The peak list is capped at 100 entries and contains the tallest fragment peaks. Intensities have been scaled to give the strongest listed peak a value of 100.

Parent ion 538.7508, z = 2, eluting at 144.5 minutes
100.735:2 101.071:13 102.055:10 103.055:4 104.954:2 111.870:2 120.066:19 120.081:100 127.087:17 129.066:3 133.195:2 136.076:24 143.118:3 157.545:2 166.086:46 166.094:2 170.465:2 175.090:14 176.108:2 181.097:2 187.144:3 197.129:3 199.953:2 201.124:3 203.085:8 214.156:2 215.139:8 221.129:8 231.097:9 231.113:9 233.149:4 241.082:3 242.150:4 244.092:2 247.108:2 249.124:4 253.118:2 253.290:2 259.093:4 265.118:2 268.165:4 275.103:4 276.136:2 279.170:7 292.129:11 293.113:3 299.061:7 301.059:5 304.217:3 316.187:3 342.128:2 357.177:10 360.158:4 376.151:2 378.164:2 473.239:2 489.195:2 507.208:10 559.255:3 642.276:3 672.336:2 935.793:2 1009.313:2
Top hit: FTEEYQLF
How sure: very likely, 95%
Modified residues: none
Theoretical neutral mass: 1075.4862 Da
Precursor mass error: +0.8 ppm
Bonds covered: 5 of 7
Protein's organism: Homo sapiens
Assignments:
101.07  imm. Q
102.06  imm. E
120.08  imm. F
136.08  imm. Y
166.09  y_1+
214.16  internal QL-CO
221.13  a_2+
231.10  internal TE
231.11  b_2-H2O+
241.08  internal EE-H2O
242.15  internal QL
249.12  b_2+
259.09  internal EE
265.12  internal EY-CO
275.10  internal EY-H2O
279.17  y_2+
292.13  internal YQ
293.11  internal EY
360.16  b_3-H2O+
378.16  b_3+
489.20  b_4-H2O+
507.21  b_4+

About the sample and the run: The specimen is from Homo sapiens. Recorded for this sample: material: brain microvessels; extract: tryptic peptides (FASP). Digestion of the proteins employed trypsin. Measured on Q Exactive HF (HCD).